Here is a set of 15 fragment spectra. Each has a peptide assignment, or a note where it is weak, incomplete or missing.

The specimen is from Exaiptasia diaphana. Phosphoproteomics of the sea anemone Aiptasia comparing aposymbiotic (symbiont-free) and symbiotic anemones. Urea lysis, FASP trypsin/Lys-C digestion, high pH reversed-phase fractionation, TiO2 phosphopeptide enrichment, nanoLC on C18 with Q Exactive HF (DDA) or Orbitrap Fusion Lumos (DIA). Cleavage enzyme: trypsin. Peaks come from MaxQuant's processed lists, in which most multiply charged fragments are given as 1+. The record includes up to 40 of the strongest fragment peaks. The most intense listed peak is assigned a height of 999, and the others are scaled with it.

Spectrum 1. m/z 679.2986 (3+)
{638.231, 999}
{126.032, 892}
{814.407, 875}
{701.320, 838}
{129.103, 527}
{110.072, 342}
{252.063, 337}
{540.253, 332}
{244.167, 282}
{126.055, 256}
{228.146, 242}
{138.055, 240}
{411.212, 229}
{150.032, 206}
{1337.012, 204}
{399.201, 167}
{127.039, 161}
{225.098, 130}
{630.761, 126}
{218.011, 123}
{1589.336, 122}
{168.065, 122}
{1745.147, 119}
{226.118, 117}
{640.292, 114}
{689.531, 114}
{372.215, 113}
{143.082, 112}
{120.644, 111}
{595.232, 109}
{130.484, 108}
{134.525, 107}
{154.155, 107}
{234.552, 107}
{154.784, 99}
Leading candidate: RAS(+79.97)NEPSTNNALSQSHDK (0.90)
Observed mass: 2034.874 Da
Fragment annotation: [(638.231, "b5"), (814.407, "y7"), (701.320, "y6"), (129.103, "y1-H2O"), (110.072, "imm(H)"), (540.253, "b5-H3PO4"), (228.146, "b2"), (411.212, "b4-H3PO4"), (399.201, "y3"), (225.098, "internal-SH")]

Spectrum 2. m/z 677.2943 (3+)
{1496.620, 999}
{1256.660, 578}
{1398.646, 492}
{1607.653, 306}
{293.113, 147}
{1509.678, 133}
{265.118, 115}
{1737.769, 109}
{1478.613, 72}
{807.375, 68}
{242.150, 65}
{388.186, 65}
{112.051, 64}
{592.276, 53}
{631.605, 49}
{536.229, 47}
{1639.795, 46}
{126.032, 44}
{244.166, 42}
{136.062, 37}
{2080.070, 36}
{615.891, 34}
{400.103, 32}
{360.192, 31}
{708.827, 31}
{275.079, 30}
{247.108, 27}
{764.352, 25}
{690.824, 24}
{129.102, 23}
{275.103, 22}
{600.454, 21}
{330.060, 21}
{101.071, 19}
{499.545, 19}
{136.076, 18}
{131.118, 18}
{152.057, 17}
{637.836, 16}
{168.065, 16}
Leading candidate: EYIQPSADRPNS(+79.97)PC(+57.02)STK (0.55)
Observed mass: 2028.861 Da
Fragment annotation: [(1496.620, "y13"), (1398.646, "y13-H3PO4"), (1607.653, "y14-NH3"), (293.113, "b2"), (265.118, "a2"), (1737.769, "y15"), (1478.613, "y13-H2O"), (242.150, "internal-IQ"), (388.186, "b3-H2O"), (592.276, "y5"), (1639.795, "y15-H3PO4"), (129.102, "y1-H2O"), (275.103, "b2-H2O"), (101.071, "imm(Q)"), (136.076, "imm(Y)")]

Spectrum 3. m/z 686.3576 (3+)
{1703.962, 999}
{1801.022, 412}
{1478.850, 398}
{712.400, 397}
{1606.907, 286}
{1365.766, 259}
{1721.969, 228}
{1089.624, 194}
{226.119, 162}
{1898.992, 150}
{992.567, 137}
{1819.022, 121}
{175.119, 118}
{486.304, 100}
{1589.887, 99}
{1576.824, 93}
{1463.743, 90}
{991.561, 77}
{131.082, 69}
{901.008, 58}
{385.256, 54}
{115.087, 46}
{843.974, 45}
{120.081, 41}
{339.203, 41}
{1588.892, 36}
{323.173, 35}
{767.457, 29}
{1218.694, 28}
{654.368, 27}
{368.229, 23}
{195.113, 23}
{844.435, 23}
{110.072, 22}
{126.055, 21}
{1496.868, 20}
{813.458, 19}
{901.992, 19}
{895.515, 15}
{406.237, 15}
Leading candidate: SAPPQLFARPLS(+79.97)PETPIR (0.99)
Observed mass: 2056.051 Da
Fragment annotation: [(1703.962, "y15-H3PO4"), (1801.022, "y16-H3PO4"), (1478.850, "y13-H3PO4"), (712.400, "y6"), (1606.907, "y14-H3PO4"), (1365.766, "y12-H3PO4"), (226.119, "internal-PQ"), (1898.992, "y16"), (175.119, "y1"), (486.304, "y4"), (1576.824, "y13"), (1463.743, "y12"), (991.561, "y9-H3PO4"), (131.082, "a2"), (901.008, "y16-H3PO4++"), (385.256, "y3"), (120.081, "imm(F)"), (339.203, "internal-PQL"), (323.173, "internal-PPQ"), (1218.694, "y11-H3PO4"), (368.229, "y3-NH3"), (195.113, "internal-PP"), (844.435, "y14-NH3++")]

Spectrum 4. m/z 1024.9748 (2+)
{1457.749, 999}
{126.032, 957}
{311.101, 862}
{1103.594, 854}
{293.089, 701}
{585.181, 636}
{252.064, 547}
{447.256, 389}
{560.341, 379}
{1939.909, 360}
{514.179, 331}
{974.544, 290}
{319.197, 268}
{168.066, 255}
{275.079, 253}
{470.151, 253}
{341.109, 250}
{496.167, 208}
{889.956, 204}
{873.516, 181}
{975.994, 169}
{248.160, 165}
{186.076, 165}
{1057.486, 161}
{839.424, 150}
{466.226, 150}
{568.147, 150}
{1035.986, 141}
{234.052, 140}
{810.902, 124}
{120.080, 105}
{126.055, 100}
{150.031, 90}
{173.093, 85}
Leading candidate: ATTGYAS(+79.97)DVETEALLQATK (0.98)
Observed mass: 2047.935 Da
Fragment annotation: [(1457.749, "y14-H3PO4"), (1103.594, "y10"), (447.256, "y4"), (560.341, "y5"), (974.544, "y9"), (319.197, "y3"), (889.956, "y17-H3PO4++"), (873.516, "y8"), (975.994, "precursor-H3PO4++"), (248.160, "y2"), (839.424, "y16-H3PO4++"), (810.902, "y15-H3PO4++"), (173.093, "b2")]

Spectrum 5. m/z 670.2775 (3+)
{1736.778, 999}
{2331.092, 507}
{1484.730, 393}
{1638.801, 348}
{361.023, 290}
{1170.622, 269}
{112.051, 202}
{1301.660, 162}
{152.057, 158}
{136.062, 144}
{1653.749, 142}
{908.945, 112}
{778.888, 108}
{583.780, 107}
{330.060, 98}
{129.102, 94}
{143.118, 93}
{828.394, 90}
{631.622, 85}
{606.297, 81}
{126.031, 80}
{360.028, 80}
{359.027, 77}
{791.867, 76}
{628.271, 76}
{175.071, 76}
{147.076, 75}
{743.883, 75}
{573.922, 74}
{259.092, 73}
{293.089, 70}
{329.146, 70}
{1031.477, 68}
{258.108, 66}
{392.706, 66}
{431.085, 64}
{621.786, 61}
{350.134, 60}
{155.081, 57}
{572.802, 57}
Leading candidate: SST(+79.97)ANS(+79.97)MTSVVTHENRK (0.45) / S(+79.97)STANS(+79.97)MTSVVTHENRK (0.30) / SS(+79.97)TANS(+79.97)MTSVVTHENRK (0.15)
Localization is not certain.
Observed mass: 2007.811 Da
Fragment annotation under the best match: [(1736.778, "y15-H3PO4"), (1484.730, "y13-H3PO4"), (1170.622, "y10"), (1301.660, "y11"), (1653.749, "y14"), (129.102, "y1-H2O"), (175.071, "b2"), (147.076, "a2"), (329.146, "b4-H3PO4"), (258.108, "b3-H3PO4"), (392.706, "y6++")]

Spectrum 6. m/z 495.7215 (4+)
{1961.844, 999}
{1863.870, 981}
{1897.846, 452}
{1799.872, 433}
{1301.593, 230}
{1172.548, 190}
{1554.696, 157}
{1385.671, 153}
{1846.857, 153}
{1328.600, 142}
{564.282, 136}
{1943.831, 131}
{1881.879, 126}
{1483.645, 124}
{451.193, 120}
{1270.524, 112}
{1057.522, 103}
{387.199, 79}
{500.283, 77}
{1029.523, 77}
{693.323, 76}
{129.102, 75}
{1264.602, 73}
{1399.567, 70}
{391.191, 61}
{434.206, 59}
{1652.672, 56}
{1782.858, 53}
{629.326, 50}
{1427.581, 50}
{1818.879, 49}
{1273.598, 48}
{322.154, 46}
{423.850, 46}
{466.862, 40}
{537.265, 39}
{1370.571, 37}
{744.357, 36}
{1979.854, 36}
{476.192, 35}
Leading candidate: QAKPETRGS(+79.97)HDEIEM(+15.99)R (0.60) / QAKPET(+79.97)RGSHDEIEM(+15.99)R (0.30)
Localization is not certain.
Observed mass: 1978.857 Da
Fragment annotation under the best match: [(1554.696, "y13-H3PO4"), (1328.600, "y11-H3PO4"), (564.282, "y4"), (451.193, "y3"), (1270.524, "b11-NH3"), (387.199, "y3-CH4SO"), (500.283, "y4-CH4SO"), (693.323, "y5"), (1399.567, "b12-NH3"), (1652.672, "y13"), (629.326, "y5-CH4SO"), (322.154, "y2"), (537.265, "b5-NH3"), (744.357, "y6-CH4SO"), (1979.854, "precursor"), (476.192, "y11+++")]

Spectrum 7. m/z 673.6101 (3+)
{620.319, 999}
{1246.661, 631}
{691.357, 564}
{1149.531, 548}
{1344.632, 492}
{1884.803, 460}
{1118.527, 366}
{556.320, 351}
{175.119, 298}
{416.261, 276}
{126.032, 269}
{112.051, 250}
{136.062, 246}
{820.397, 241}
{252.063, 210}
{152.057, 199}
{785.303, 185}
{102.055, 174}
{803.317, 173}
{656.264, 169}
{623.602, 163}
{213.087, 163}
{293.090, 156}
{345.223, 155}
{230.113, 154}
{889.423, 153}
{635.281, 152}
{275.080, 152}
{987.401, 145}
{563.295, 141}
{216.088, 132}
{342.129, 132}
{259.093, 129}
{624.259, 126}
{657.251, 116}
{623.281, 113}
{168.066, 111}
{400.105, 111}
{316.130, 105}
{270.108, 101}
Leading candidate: QTEEWETQS(+79.97)EAGM(+15.99)AAVR (0.99)
Observed mass: 2017.808 Da
Fragment annotation: [(620.319, "y6"), (691.357, "y7"), (1118.527, "y11-H3PO4"), (556.320, "y6-CH4SO"), (175.119, "y1"), (416.261, "y4"), (820.397, "y8"), (785.303, "b6-H2O"), (102.055, "imm(E)"), (803.317, "b6"), (656.264, "b5-H2O"), (213.087, "b2-NH3"), (345.223, "y3"), (230.113, "b2"), (889.423, "y9-H3PO4"), (987.401, "y9"), (563.295, "y5"), (342.129, "b3-NH3"), (259.093, "internal-EE"), (657.251, "b5-NH3"), (316.130, "internal-EW")]

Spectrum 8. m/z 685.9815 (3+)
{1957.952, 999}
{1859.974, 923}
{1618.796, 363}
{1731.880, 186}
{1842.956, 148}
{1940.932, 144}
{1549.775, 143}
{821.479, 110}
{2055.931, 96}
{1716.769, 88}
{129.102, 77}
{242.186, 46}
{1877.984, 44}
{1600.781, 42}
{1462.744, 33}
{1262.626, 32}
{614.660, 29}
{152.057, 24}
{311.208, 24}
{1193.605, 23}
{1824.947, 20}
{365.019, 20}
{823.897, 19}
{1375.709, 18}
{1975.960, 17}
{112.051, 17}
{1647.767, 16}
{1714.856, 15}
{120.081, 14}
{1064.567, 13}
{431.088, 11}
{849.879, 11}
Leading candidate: KLS(+79.97)SSIS(+79.97)EQDFFVRPR (0.40) / KLS(+79.97)SS(+79.97)ISEQDFFVRPR (0.15) / KLSS(+79.97)SIS(+79.97)EQDFFVRPR (0.15) / KLS(+79.97)S(+79.97)SISEQDFFVRPR (0.10)
Localization is not certain.
Observed mass: 2054.923 Da
Fragment annotation under the best match: [(1549.775, "y13-H3PO4"), (821.479, "y6"), (2055.931, "precursor"), (1716.769, "y14-H3PO4"), (242.186, "b2"), (1462.744, "y12-H3PO4"), (1262.626, "y10-H3PO4"), (311.208, "b3-H3PO4"), (1193.605, "y9"), (1375.709, "y11-H3PO4"), (1647.767, "y13"), (120.081, "imm(F)"), (1064.567, "y8")]

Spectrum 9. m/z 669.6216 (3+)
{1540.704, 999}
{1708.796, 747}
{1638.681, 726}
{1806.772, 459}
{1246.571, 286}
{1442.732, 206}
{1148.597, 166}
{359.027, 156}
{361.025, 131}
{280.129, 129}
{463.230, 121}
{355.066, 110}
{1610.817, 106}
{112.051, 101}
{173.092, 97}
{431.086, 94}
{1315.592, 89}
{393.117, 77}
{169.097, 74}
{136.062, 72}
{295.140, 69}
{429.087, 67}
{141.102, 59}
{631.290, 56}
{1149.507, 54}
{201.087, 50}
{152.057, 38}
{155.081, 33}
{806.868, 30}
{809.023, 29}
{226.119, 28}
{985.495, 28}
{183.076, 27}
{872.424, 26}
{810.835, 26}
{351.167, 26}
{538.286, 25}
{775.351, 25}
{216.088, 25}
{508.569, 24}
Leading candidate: EAPAPQS(+79.97)PPPSPEKEAS(+79.97)K (0.55) / EAPAPQS(+79.97)PPPS(+79.97)PEKEASK (0.30)
Localization is not certain.
Observed mass: 2005.843 Da
Fragment annotation under the best match: [(1540.704, "y14-H3PO4"), (1708.796, "y16-H3PO4"), (1638.681, "y14"), (1806.772, "y16"), (1246.571, "y11"), (1148.597, "y11-H3PO4"), (280.129, "b3-H2O"), (173.092, "a2"), (1315.592, "y12-H3PO4"), (393.117, "internal-PQS(+79.97)"), (169.097, "internal-AP"), (141.102, "internal-AP-CO"), (201.087, "b2"), (226.119, "internal-PQ"), (183.076, "b2-H2O"), (810.835, "y14-H2O++"), (351.167, "b4-H2O")]

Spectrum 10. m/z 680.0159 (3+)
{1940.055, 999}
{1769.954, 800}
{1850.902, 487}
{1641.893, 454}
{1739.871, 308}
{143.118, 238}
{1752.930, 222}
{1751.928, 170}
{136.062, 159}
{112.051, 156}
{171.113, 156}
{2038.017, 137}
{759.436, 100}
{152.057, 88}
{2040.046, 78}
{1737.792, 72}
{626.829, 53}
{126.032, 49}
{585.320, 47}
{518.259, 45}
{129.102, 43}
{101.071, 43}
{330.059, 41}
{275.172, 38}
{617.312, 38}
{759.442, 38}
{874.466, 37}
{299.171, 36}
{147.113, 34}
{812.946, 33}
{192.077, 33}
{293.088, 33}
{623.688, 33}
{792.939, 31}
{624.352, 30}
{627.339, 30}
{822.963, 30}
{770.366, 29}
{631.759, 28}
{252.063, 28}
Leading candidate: AVQGLTRGS(+79.97)TLDLKNEQK (0.45) / AVQGLTRGST(+79.97)LDLKNEQK (0.25) / AVQGLT(+79.97)RGSTLDLKNEQK (0.20)
Localization is not certain.
Observed mass: 2037.026 Da
Fragment annotation under the best match: [(1769.954, "y16-H3PO4"), (1850.902, "y16-NH3"), (1641.893, "y15-H3PO4"), (1739.871, "y15"), (143.118, "a2"), (171.113, "b2"), (759.436, "y6"), (518.259, "y4"), (129.102, "y1-H2O"), (101.071, "imm(Q)"), (275.172, "y2"), (874.466, "y7"), (299.171, "b3"), (147.113, "y1"), (792.939, "y14-H3PO4++")]

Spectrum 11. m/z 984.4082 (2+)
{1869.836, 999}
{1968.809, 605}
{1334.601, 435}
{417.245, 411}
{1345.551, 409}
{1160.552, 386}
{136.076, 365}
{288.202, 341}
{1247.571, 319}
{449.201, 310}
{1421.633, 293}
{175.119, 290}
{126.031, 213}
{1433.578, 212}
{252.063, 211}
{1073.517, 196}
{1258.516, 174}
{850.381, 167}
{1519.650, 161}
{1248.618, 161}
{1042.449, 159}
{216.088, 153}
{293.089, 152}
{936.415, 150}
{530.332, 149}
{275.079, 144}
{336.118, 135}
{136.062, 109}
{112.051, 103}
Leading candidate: IGYDSSSSESES(+79.97)ELEIR (0.70) / IGYDSSSSES(+79.97)ESELEIR (0.30)
Localization is not certain.
Observed mass: 1966.802 Da
Fragment annotation under the best match: [(1334.601, "y12-H3PO4"), (417.245, "y3"), (1345.551, "y11"), (136.076, "imm(Y)"), (288.202, "y2"), (1247.571, "y11-H3PO4"), (449.201, "b4"), (1421.633, "y13-H3PO4"), (175.119, "y1"), (1073.517, "y9-H3PO4"), (1258.516, "y10"), (1042.449, "y8"), (530.332, "y4"), (336.118, "internal-GYD")]

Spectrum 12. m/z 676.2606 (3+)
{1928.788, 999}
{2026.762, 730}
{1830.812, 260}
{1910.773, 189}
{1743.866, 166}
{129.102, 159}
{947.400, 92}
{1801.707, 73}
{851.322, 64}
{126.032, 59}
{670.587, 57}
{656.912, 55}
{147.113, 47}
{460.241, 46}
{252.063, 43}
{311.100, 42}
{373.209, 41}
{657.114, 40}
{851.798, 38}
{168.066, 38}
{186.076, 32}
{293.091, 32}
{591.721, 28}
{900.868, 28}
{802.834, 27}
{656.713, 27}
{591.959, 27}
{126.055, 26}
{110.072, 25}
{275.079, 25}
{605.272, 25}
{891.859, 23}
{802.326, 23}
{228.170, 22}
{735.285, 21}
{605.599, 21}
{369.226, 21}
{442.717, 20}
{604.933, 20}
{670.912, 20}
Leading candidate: KVS(+79.97)EASYHTSDS(+79.97)DSPEK (0.20) / KVS(+79.97)EASYHTS(+79.97)DSDSPEK (0.20) / KVSEAS(+79.97)YHTSDS(+79.97)DSPEK (0.15) / KVSEAS(+79.97)YHTS(+79.97)DSDSPEK (0.15)
Localization is not certain.
Observed mass: 2025.760 Da
Fragment annotation under the best match: [(2026.762, "precursor"), (129.102, "y1-H2O"), (947.400, "y9-H3PO4"), (851.322, "y15-H3PO4++"), (670.587, "precursor-NH3+++"), (147.113, "y1"), (460.241, "y4"), (373.209, "y3"), (591.721, "y10++"), (110.072, "imm(H)"), (228.170, "b2"), (735.285, "b13-H3PO4++"), (442.717, "b8-H3PO4++")]

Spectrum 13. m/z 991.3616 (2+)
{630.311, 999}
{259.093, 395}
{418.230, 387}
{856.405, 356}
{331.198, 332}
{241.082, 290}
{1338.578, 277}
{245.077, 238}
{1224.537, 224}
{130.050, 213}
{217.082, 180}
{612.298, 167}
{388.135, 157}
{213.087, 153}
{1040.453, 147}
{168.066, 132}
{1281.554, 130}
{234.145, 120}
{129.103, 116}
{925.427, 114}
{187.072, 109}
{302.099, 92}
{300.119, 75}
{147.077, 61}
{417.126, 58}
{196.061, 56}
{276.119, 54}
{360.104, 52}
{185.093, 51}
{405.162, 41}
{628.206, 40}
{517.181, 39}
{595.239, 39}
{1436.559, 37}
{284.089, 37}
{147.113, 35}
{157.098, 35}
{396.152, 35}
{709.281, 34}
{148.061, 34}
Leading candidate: DEDGEGGPSDS(+79.97)PEPDSPSK (0.98)
Observed mass: 1980.709 Da
Fragment annotation: [(630.311, "y6"), (418.230, "y4"), (856.405, "y8"), (331.198, "y3"), (1338.578, "y14-H3PO4"), (245.077, "b2"), (1224.537, "y12-H3PO4"), (217.082, "a2"), (612.298, "y6-H2O"), (213.087, "internal-PD"), (1040.453, "y10-H3PO4"), (1281.554, "y13-H3PO4"), (234.145, "y2"), (129.103, "y1-H2O"), (925.427, "y9-H3PO4"), (187.072, "internal-GE"), (302.099, "internal-EDG"), (300.119, "internal-PSD"), (417.126, "b4"), (360.104, "b3"), (185.093, "internal-PS"), (1436.559, "y14"), (284.089, "internal-EDG-H2O"), (147.113, "y1"), (157.098, "internal-PS-CO")]

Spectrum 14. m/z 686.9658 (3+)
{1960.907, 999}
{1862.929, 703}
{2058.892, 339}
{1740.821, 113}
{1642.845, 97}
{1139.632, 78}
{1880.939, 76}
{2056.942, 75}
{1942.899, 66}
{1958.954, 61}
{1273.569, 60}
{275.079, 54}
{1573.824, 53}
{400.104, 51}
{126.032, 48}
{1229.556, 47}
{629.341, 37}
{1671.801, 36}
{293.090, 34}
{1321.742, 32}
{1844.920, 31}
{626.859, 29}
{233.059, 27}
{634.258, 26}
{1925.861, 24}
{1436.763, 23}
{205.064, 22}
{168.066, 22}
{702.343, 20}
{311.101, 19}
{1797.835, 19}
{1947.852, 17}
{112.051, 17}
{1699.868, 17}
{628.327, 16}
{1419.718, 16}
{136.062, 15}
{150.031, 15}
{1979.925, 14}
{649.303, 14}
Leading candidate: YGS(+79.97)HDS(+79.97)LPRKEPYPPR (0.90)
Observed mass: 2057.876 Da
Fragment annotation: [(2058.892, "precursor"), (1740.821, "y14-H3PO4"), (1139.632, "y9"), (1573.824, "y13-H3PO4"), (629.341, "y5"), (1671.801, "y13"), (1321.742, "y11-H3PO4"), (626.859, "y10++"), (1436.763, "y12-H3PO4"), (1797.835, "y15-H3PO4"), (1419.718, "y11")]

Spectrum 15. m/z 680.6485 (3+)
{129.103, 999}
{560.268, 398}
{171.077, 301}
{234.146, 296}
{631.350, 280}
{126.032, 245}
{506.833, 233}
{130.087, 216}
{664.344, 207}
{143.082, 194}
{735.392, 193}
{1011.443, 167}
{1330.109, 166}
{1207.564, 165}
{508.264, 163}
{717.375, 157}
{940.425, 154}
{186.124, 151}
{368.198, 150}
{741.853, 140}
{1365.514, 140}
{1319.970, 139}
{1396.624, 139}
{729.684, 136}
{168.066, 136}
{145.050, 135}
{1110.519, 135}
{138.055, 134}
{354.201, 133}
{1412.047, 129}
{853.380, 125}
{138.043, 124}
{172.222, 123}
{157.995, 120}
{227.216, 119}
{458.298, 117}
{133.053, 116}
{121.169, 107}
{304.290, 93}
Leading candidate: KGQGHNLPVGTSHS(+79.97)PNDSK (0.65) / KGQGHNLPVGTS(+79.97)HSPNDSK (0.20)
Localization is not certain.
Observed mass: 2038.924 Da
Fragment annotation under the best match: [(129.103, "y1-H2O"), (560.268, "y5"), (234.146, "y2"), (130.087, "y1-NH3"), (735.392, "b7"), (1011.443, "y10-H3PO4"), (1207.564, "y12-H3PO4"), (508.264, "b5"), (717.375, "b7-H2O"), (186.124, "b2"), (368.198, "b7++"), (1110.519, "y11-H3PO4"), (853.380, "y8-H3PO4")]